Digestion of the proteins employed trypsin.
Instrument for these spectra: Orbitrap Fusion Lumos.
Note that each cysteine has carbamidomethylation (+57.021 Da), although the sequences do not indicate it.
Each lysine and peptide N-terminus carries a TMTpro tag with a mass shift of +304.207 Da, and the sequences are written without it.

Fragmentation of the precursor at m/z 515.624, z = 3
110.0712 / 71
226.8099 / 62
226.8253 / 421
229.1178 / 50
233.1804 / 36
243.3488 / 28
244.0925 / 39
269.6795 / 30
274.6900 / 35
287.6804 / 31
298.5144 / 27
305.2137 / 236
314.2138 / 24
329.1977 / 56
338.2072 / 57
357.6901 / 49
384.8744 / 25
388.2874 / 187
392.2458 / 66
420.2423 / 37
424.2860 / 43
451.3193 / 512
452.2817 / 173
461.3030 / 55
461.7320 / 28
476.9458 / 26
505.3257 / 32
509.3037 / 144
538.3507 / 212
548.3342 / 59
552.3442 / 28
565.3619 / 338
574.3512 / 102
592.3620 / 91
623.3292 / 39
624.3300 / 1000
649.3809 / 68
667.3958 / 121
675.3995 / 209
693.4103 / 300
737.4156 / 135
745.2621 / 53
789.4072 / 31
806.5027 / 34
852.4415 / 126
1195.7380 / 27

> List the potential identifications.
{"FGDLDQNK": "99%"}

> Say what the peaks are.
internal DL 229.1178, internal DQ 244.0925, cleaved tag 305.2137, a1 424.2860, y1 451.3193, b1 452.2817, b2 509.3037, y2-NH3 548.3342, y2 565.3619, b3 624.3300, b4 737.4156, b5 852.4415

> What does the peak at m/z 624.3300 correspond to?
Ion: b3. m/z: 624.3300. Corresponds to the first 3 residues (FGD), charge 1+.

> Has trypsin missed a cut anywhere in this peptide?
The peptide contains none.